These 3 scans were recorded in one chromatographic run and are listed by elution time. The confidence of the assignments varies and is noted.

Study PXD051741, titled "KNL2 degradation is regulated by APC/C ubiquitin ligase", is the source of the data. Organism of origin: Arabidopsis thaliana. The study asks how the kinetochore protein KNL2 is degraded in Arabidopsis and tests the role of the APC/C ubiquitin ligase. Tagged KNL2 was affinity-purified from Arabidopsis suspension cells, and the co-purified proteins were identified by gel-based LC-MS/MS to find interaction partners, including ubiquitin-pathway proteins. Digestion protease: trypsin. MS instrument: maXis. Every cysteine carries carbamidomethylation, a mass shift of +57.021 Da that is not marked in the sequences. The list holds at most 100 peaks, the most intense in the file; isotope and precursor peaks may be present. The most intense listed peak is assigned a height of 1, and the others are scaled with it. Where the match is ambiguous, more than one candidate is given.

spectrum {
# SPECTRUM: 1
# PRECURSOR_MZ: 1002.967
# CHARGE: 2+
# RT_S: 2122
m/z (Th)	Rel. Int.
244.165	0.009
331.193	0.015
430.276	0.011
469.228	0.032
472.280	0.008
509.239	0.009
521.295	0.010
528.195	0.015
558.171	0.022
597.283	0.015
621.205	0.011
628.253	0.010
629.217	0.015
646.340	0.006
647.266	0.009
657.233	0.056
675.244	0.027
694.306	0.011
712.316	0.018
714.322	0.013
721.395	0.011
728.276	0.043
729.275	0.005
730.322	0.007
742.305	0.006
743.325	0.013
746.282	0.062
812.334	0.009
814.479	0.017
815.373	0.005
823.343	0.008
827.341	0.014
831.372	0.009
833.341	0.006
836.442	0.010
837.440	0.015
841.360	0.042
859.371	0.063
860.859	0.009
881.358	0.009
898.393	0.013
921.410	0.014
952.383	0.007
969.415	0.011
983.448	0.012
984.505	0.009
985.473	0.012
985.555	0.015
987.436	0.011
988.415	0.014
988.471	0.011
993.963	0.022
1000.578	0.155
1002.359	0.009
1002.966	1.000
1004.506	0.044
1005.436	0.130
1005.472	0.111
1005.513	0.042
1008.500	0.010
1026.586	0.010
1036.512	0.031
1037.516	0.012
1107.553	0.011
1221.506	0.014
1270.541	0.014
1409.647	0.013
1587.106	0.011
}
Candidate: PEIEQDDAAAETVDSSTVK, 0.99
Calculated mass: 2003.9171 Da; Explained intensity: 51%; Backbone bonds with an ion: 9 of 18
Fragment assignments:
469.228: b4
521.295: y5
597.283: b5
694.306: b6-H2O
712.316: b6
827.341: b7
836.442: y8
881.358: b8-NH3
898.393: b8
952.383: b9-NH3
969.415: b9
993.963: parent-H2O^2
1002.966: parent^2
1036.512: y10
1037.516: y10 M+1
1107.553: y11
1270.541: b12

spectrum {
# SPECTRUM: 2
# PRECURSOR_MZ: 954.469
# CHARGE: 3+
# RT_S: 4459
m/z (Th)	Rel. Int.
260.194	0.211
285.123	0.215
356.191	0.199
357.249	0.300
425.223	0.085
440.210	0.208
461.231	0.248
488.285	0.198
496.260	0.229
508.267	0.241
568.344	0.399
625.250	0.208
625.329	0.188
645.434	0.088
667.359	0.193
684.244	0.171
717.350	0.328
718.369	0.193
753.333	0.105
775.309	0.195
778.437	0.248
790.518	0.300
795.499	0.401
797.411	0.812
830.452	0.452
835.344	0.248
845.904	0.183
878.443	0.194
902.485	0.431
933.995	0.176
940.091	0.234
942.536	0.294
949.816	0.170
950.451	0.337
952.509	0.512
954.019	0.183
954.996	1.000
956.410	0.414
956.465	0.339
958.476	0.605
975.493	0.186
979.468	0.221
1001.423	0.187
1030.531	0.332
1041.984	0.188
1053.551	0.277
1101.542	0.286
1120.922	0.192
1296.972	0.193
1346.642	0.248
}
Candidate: VLNQLNLFSEDDVDSAAEALNDMPIK, 0.90
Calculated mass: 2860.3801 Da; Explained intensity: 23%; Backbone bonds with an ion: 9 of 25
Fragment assignments:
260.194: y2
356.191: int LNQ
357.249: y3
488.285: y4
568.344: b5
717.350: y6
778.437: b7-NH3
830.452: y7
942.536: b8
1030.531: y9
1101.542: y10

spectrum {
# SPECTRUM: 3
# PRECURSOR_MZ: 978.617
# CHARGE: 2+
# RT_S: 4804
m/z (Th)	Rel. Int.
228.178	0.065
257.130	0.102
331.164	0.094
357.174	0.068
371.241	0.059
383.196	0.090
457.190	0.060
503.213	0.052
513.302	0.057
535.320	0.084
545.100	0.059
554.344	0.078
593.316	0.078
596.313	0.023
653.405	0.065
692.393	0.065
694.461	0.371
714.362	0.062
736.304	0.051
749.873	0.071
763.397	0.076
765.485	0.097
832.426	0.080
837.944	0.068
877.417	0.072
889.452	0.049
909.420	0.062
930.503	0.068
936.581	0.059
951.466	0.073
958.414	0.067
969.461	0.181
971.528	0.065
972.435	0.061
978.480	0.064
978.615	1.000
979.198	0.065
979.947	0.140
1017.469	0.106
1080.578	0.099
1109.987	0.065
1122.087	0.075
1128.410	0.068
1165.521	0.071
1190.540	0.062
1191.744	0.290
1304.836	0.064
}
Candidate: VPVGSLVLGIDLVPILPVR, 0.60
Fragment assignments:
371.241: y3
535.320: b6-H2O
694.461: y6
765.485: b8
978.615: parent^2
1191.744: y11
1304.836: y12